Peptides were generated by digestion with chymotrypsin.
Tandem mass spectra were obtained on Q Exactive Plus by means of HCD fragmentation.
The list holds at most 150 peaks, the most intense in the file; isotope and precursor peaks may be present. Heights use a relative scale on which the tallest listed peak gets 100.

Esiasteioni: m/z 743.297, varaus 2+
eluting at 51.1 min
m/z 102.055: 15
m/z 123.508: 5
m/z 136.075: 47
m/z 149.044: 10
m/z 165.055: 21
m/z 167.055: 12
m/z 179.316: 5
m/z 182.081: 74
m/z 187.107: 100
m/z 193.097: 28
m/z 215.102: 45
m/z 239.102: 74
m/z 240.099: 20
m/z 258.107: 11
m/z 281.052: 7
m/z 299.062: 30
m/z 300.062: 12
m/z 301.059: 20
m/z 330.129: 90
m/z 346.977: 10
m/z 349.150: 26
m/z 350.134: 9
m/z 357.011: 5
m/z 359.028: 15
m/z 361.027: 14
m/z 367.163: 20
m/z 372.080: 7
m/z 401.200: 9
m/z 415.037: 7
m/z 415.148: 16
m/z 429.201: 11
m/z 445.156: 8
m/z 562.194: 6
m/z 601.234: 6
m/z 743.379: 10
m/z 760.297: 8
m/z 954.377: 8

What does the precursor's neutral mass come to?
Computed: 1484.579 Da. Method: (m/z − 1.00728) × 2.

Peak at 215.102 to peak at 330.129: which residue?
A difference of 115.027 is observed; it matches aspartate (D), residue mass 115.027.

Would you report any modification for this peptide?
No.

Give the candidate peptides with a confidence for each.
DVDVDDTTEEQGY
Confidence in the match: firm

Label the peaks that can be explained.
ion	m/z
immonium E	102.055
immonium Y	136.075
y1	182.081
a2	187.107
b2	215.102
y2	239.102
int. EQ-H2O	240.099
int. EQ	258.107
b3	330.129
y3-H2O	349.150
y3-NH3	350.134
y3	367.163
a4	401.200
b4	429.201
int. DVDD	445.156
b7	760.297

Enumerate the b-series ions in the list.
b2, b3, b4 and b7.

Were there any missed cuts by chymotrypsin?
It has none.